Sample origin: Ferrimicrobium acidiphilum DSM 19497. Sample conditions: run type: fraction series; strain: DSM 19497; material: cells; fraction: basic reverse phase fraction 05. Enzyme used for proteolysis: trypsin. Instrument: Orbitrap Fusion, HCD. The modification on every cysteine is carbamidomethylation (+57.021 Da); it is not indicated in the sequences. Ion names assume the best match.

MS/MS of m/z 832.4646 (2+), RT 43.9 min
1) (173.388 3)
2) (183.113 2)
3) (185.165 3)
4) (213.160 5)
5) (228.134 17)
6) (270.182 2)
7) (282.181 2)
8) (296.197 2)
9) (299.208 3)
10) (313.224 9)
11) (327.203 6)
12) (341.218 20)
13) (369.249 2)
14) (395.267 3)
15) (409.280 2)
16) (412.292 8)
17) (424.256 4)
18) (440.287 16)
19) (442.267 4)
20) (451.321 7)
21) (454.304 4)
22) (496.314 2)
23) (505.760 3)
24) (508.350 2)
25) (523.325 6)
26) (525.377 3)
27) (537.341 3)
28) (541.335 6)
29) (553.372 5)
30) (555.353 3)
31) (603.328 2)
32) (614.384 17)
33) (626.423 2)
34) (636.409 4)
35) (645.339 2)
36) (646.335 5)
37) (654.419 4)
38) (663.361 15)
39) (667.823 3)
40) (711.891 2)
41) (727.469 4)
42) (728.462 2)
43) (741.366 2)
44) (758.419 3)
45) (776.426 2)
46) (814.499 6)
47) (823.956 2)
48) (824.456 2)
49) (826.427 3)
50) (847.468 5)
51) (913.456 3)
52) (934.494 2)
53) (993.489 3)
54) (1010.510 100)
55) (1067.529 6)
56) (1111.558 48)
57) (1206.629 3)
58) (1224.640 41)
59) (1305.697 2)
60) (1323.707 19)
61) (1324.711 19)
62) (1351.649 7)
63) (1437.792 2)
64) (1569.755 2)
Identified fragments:
185.17 → internal VI-CO
213.16 → internal VI
228.13 → b3
270.18 → internal GVI
313.22 → a4
341.22 → b4
369.25 → internal GVIV
412.29 → a5
440.29 → b5
505.76 → y8^2+
525.38 → a6
553.37 → b6
626.42 → a7
636.41 → b7-H2O
646.34 → y5-NH3
654.42 → b7
663.36 → y5
823.96 → precursor-NH3^2+
824.46 → precursor-NH3^2+ iso1
826.43 → y6
913.46 → y7
993.49 → y8-NH3
1010.51 → y8
1111.56 → y9
1206.63 → y10-H2O
1224.64 → y10
1305.70 → y11-H2O
1323.71 → y11
1324.71 → y11 iso1
Peptide candidates:
1. AGVIVLTPSYPPFFR - 0.99
Modifications: none | Formula: C82H122N18O19 | Mass error: +0.8 ppm | Matched intensity: 74% | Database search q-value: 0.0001 | Measured neutral mass: 1662.915 Da